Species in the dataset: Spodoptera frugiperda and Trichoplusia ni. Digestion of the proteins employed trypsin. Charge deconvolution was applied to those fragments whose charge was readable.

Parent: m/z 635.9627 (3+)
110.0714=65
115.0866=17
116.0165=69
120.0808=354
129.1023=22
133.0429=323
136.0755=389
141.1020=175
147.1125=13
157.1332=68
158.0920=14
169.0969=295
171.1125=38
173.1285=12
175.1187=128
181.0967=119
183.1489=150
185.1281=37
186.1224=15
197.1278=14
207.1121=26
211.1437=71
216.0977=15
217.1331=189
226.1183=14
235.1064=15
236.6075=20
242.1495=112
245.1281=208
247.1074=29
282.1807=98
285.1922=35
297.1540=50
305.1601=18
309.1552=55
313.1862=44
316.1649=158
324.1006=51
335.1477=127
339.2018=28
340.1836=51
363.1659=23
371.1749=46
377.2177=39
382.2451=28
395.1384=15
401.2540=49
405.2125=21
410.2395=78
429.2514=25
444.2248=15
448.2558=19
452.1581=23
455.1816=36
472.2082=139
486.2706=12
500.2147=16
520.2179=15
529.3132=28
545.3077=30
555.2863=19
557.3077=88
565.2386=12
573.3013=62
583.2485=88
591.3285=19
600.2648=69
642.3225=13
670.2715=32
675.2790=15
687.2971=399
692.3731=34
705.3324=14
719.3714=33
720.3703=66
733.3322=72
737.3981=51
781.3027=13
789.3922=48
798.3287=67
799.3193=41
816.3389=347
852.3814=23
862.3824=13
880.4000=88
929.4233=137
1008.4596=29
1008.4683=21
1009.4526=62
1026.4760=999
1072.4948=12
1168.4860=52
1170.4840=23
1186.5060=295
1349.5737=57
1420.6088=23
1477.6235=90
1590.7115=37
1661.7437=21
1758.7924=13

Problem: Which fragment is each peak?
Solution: 110.0714: immonium H, 120.0808: immonium F, 133.0429: immonium C(cam), 136.0755: immonium Y, 141.1020: int(PA-CO), 157.1332: int(AL-CO), 158.0920: y1-NH3, 169.0969: int(PA), 171.1125: int(LG), 175.1187: y1, 183.1489: int(PL-CO), 185.1281: int(AL), 207.1121: int(AY-CO), 211.1437: int(PL), 216.0977: int(SQ), 217.1331: a2, 235.1064: int(AY), 236.6075: y3^2+, 242.1495: int(ALG), 245.1281: b2, 282.1807: int(PAL), 313.1862: int(ALGA), 316.1649: b3, 324.1006: int(YC[+57.0215]), 335.1477: y2, 339.2018: int(PALG), 340.1836: int(PLE), 371.1749: int(C[+57.0215]PL), 395.1384: int(AYC[+57.0215]), 401.2540: a4, 405.2125: int(LGAY), 410.2395: int(PALGA), 429.2514: b4, 452.1581: int(GAYC[+57.0215]), 455.1816: y3-NH3, 472.2082: y3, 486.2706: b5, 500.2147: int(C[+57.0215]PLE), 529.3132: a6, 557.3077: b6, 573.3013: int(PALGAY), 600.2648: y4, 670.2715: y5-NH3, 687.2971: y5, 692.3731: a7, 720.3703: b7, 798.3287: y6-H2O, 799.3193: y6-NH3, 816.3389: y6, 862.3824: b8-H2O, 880.4000: b8, 929.4233: y7, 1008.4683: y8-H2O, 1009.4526: y8-NH3, 1026.4760: y8, 1168.4860: y9-H2O, 1186.5060: y9, 1349.5737: y10, 1420.6088: y11, 1477.6235: y12, 1590.7115: y13, 1661.7437: y14, 1758.7924: y15

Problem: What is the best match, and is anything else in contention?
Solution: FPALGAYC[+57.0215]PLESQHC[+57.0215]R, probability 99%